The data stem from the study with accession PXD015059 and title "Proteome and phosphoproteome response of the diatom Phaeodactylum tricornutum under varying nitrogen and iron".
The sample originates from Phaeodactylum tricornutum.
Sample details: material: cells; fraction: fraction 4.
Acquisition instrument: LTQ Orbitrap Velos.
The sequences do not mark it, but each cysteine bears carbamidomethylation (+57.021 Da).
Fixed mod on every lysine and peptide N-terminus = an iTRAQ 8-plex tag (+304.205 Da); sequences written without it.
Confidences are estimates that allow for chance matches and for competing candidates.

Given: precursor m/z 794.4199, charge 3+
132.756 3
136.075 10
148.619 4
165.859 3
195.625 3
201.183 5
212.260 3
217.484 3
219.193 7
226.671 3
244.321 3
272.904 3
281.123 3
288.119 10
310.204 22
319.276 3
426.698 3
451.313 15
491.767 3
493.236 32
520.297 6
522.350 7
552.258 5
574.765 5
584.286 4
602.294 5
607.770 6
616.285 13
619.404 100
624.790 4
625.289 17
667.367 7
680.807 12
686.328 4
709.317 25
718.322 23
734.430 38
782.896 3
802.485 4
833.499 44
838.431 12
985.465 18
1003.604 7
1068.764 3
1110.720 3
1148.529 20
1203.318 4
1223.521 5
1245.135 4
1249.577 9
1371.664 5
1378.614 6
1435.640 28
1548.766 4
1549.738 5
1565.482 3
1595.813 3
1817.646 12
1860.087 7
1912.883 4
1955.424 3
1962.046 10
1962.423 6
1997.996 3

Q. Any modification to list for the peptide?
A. Reportable modification: yes; oxidation on M6.

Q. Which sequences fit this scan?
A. NTFGNM[Oxidation]YTEGIVDPAK
Confidence in the match: strong
Alternatives: n/a

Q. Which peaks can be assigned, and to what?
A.
* 451.313 = y1
* 522.350 = y2
* 619.404 = y3
* 310.204 = y3(2+)
* 734.430 = y4
* 833.499 = y5
* 1003.604 = y7
* 520.297 = b2
* 667.367 = b3
* 838.431 = b5
* 985.465 = b6
* 1148.529 = b7
* 1249.577 = b8
* 1378.614 = b9
* 1435.640 = b10
* 1912.883 = b15-H2O
* 288.119 = internal TEG
* 136.075 = imm. Y

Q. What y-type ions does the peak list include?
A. y1, y2, y3, y4, y5 and y7.

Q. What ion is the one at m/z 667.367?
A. The peak at m/z 667.367 is b3: the first 3 residues (NTF), charge 1+.